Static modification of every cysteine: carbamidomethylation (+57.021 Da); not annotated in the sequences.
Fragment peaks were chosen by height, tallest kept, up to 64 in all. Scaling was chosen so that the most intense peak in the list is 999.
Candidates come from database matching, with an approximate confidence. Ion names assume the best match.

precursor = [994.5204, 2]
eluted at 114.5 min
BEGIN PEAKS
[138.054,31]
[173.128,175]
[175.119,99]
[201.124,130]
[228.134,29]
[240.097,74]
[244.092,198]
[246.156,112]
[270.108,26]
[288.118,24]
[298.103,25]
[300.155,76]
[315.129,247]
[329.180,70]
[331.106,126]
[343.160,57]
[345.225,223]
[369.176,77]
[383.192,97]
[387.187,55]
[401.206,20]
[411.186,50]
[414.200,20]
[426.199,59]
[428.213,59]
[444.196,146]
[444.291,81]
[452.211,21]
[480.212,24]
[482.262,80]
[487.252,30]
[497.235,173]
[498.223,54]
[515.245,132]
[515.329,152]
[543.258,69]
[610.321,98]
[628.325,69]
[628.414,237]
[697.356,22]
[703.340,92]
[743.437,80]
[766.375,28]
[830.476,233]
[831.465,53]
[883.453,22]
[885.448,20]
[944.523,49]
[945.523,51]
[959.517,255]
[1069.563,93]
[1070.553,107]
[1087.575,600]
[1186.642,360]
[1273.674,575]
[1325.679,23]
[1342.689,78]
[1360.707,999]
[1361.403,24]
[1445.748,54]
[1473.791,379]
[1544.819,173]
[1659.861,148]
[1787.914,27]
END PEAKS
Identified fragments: y1+ +R (175.119), y2+ +A (246.156), y3+ +V (345.225), y4+ +V (444.291), y5+ +A (515.329), y6+ +I (628.414), y7+ +D (743.437), y8+ +S (830.476), y9+ +E (959.517), y10+ +Q (1087.575), y11+ +V (1186.642), y12+ +S (1273.674), y13+ +S (1360.707), y14+ +L (1473.791), y15+ +A (1544.819), y16+ +D (1659.861), y17+ +Q (1787.914), b2+ +TV (201.124), b3+ +Q (329.180), b5+ +DA (515.245), b6+ +L (628.325), y10-H2O+ (1069.563), y10-NH3+ (1070.553), y13-H2O+ (1342.689), y17-H2O++ (885.448), b4-H2O+ (426.199), b5-H2O+ (497.235), b5-NH3+ (498.223), b6-H2O+ (610.321), b7-H2O+ (697.356), b9-H2O+ (883.453), a2+ (173.128), a5+ (487.252), int(VQ) (228.134), int(QD) (244.092), int(DAL) (300.155), int(QDA) (315.129), int(VQD) (343.160), int(DALS) (387.187), int(VQDA) (414.200), int(QDAL) (428.213)
Putative peptide: TVQDALSSVQESDIAVVAR 99%
Modifications: none; Chemical formula: C83H142N24O32; Calculated mass: 1987.0222 Da; Intensity explained: 84%; Cleavages seen: 17 of 18; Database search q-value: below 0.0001; Species: Mus musculus; Residues whose order the peaks leave open: T1-V2

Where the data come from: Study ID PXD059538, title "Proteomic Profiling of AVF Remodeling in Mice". Sample organism: Mus musculus. Recorded for this sample: material: inferior vena cava tissue; time: postoperative day 7. Cleaved with trypsin. Instrument: Q Exactive HF.